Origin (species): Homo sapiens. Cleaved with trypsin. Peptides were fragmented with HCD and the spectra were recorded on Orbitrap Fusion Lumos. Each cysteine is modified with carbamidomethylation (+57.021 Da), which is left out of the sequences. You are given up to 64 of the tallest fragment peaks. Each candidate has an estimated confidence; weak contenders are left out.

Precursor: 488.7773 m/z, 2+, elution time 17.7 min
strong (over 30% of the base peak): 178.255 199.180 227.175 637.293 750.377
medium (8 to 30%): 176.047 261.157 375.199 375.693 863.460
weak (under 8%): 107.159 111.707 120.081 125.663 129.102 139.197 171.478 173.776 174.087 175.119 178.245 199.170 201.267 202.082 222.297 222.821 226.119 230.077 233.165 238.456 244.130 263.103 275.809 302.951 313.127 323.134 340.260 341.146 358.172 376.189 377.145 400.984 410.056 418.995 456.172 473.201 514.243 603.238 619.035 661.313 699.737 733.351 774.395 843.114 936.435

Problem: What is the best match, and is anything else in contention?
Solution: LILFDEAR (confidence 95%)

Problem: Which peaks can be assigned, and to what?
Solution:
m/z 120.081: imm F
m/z 175.119: y1
m/z 199.180: a2
m/z 227.175: b2
m/z 263.103: internal FD
m/z 340.260: b3
m/z 358.172: y3-NH3
m/z 375.199: y3
m/z 375.693: y6^2+
m/z 376.189: internal LFD
m/z 473.201: y4-NH3
m/z 637.293: y5
m/z 733.351: y6-NH3
m/z 750.377: y6
m/z 863.460: y7

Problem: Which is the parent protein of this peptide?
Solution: Krev interaction trapped protein 1 (KRIT1, O00522), residues 529 to 536.

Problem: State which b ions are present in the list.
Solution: b2 and b3.